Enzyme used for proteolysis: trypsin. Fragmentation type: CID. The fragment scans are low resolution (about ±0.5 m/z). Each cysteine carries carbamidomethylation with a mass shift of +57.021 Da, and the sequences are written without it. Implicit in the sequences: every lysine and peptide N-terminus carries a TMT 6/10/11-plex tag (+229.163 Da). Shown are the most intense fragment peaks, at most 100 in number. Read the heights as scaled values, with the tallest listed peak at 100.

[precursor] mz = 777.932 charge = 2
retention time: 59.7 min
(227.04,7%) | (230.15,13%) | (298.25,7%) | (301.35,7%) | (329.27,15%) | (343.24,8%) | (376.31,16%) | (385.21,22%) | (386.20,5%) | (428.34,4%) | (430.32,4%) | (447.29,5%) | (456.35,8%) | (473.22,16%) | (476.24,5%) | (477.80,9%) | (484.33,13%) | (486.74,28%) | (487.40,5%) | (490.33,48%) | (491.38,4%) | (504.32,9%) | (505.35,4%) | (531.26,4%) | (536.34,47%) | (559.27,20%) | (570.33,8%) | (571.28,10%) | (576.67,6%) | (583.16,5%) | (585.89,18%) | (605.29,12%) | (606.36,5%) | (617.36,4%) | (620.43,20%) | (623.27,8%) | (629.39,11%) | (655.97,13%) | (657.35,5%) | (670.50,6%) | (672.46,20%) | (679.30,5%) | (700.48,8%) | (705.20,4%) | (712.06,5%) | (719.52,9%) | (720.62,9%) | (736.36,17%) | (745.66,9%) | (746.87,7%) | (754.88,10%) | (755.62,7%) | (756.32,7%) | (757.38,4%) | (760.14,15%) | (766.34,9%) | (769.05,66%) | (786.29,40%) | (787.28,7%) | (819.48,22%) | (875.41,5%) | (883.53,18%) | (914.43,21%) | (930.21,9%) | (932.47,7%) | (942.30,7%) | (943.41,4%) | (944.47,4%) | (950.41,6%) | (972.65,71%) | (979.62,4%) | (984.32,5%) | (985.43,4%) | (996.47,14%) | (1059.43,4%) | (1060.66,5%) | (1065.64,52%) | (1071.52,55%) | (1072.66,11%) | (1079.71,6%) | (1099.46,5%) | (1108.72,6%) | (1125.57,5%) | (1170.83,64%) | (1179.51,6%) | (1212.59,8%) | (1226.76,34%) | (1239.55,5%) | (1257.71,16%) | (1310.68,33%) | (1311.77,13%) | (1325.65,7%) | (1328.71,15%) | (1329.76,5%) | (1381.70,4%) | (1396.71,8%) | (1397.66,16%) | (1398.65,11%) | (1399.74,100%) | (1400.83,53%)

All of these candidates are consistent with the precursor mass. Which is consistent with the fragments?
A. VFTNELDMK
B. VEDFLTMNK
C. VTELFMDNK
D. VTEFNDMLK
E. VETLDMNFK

Choice C, VTELFMDNK.

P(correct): 99%
Fragment matches: y1 (376.31); y2 (490.33); y3 (605.29); y4 (736.36); y5 (883.53); y6 (996.47); y7 (1125.57); y8 (1226.76); b1 (329.27); b2 (430.32); b3 (559.27); b4 (672.46); b5 (819.48); b6 (950.41); b7 (1065.64); b8 (1179.51); y6-NH3 (979.62); b6-H2O (932.47); a1 (301.35); a3 (531.26); precursor-H2O++ (769.05); y2 isotope (491.38); y3 isotope (606.36)